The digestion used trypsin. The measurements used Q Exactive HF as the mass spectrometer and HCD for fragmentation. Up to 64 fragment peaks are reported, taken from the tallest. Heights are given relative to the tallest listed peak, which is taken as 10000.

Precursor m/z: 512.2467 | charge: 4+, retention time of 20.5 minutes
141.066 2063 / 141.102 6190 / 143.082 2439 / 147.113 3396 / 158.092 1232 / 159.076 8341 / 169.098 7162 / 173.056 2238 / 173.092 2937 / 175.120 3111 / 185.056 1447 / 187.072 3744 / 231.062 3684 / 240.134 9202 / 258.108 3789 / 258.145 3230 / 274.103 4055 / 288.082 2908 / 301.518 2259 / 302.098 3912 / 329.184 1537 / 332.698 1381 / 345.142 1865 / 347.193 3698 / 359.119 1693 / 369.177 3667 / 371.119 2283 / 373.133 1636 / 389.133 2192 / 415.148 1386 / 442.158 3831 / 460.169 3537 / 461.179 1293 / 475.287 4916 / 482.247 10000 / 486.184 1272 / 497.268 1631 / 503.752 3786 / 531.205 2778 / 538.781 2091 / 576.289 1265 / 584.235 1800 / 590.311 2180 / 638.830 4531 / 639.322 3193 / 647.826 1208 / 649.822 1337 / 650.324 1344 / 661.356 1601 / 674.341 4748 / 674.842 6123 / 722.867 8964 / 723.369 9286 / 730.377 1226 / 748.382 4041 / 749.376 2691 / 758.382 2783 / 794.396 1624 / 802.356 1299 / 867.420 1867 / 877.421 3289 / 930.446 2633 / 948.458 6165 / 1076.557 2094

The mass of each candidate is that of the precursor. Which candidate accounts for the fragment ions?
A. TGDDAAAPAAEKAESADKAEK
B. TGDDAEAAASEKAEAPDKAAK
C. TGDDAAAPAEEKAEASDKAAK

Answer: A (TGDDAAAPAAEKAESADKAEK).

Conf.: secure, 99%
Peaks accounted for:
141.066	b(2)-18
141.102	AP-28 internal
143.082	AA internal
147.113	y(1)
159.076	b(2)
169.098	AP internal
173.056	GD internal
187.072	DA internal
231.062	DD internal
240.134	AAP internal
258.108	DAA internal
258.145	y(2)-18
274.103	b(3)
288.082	GDD internal
302.098	DDA internal
329.184	y(3)-18
347.193	y(3)
359.119	GDDA internal
369.177	PAAE internal
371.119	b(4)-18
373.133	DDAA internal
389.133	b(4)
442.158	b(5)-18
460.169	b(5)
475.287	y(4)
482.247	y(14)^3
497.268	PAAEK internal
531.205	b(6)
538.781	y(10)^2
584.235	b(7)-18
590.311	y(5)
638.830	y(12)^2
661.356	y(6)
674.341	y(13)^2
674.842	y(13)^2 iso1
722.867	y(14)^2
723.369	y(14)^2 iso1
730.377	y(7)-18
748.382	y(7)
749.376	y(15)-18^2
758.382	y(15)^2
877.421	y(8)
930.446	y(9)-18
948.458	y(9)
1076.557	y(10)